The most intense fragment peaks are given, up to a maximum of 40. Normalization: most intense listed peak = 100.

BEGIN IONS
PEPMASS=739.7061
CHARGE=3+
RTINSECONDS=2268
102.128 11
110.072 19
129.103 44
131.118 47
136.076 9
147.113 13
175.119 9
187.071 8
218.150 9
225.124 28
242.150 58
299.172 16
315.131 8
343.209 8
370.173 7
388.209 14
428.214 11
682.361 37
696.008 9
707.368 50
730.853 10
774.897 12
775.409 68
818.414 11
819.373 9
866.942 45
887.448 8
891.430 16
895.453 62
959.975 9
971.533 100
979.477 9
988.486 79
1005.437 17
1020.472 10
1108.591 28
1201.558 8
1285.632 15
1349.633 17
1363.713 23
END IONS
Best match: LQGEGPSANPSAHPVPTYAPAR 99%
PTMs: none; Theoretical neutral mass: 2216.0974 Da; Backbone bonds with an ion: 12 of 21; Taxon: Homo sapiens; Precursor neutral mass: 2216.096 Da; Stretches of unproven order: L1-Q2, A8-N9, P10-A12, P14-V15, P16-A19, P20-A21
Interpreted peaks: 110.072 [imm(H)]; 136.076 [imm(Y)]; 175.119 [y(1)]; 187.071 [int GE]; 225.124 [b(2)-NH3]; 242.150 [b(2)]; 299.172 [b(3)]; 315.131 [int QGE]; 343.209 [y(3)]; 370.173 [int PSAN]; 388.209 [y(7)²⁺]; 428.214 [b(4)]; 682.361 [y(13)²⁺]; 774.897 [y(15)²⁺]; 775.409 [y(7)]; 818.414 [y(16)²⁺]; 866.942 [y(17)²⁺]; 895.453 [y(18)²⁺]; 959.975 [y(19)²⁺]; 971.533 [y(9)]; 979.477 [y(20)-H2O²⁺]; 988.486 [y(20)²⁺]; 1020.472 [b(11)-H2O]; 1108.591 [y(10)]; 1363.713 [y(13)]

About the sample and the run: The sample originates from Homo sapiens. The sample: material: kidney tissue; method: LC-MS/MS, Q Exactive HF. Method used for fragmentation: HCD.